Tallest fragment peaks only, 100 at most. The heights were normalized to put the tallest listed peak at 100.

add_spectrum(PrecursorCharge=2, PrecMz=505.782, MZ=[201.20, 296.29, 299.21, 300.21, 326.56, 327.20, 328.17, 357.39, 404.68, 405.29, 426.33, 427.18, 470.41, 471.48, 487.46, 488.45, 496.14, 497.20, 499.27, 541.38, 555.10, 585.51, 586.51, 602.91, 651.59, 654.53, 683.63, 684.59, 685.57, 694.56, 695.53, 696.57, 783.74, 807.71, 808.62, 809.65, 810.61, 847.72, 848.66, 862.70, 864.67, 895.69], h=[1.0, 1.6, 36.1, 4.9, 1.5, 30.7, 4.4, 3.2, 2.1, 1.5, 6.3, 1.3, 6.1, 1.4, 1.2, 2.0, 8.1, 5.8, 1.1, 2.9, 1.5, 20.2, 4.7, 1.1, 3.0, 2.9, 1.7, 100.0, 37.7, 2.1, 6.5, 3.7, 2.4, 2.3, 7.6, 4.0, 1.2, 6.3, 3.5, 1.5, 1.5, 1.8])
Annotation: y3 +PLK at 357.39, y4 +L at 470.41, y5 +D at 585.51, y6 +V at 684.59, y7 +Y at 847.72, b2 +YY at 327.20, b3 +V at 426.33, b4 +D at 541.38, b5 +L at 654.53, a2 at 299.21, b3 13C at 427.18, y4 13C at 471.48, y5 13C at 586.51, y6 13C at 685.57, y7 13C at 848.66
Candidates:
1) YYVDLPLK [0.99]
Formula: C50H75N9O13
Theoretical neutral mass: 1009.5484 Da
Share of listed intensity explained: 77%
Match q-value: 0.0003
Observed mass: 1009.549 Da
Order not shown by the fragments: P6-K8

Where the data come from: The origin of the sample is Selaginella moellendorffii. Conditions of this sample: run type: fraction series; material: green tissue; extract: native protein extract, size exclusion chromatography; fraction: SEC fraction 30. Cleavage enzyme: trypsin. Instrument used: Orbitrap Fusion Lumos. Expect fragment mass errors of up to 0.5 m/z.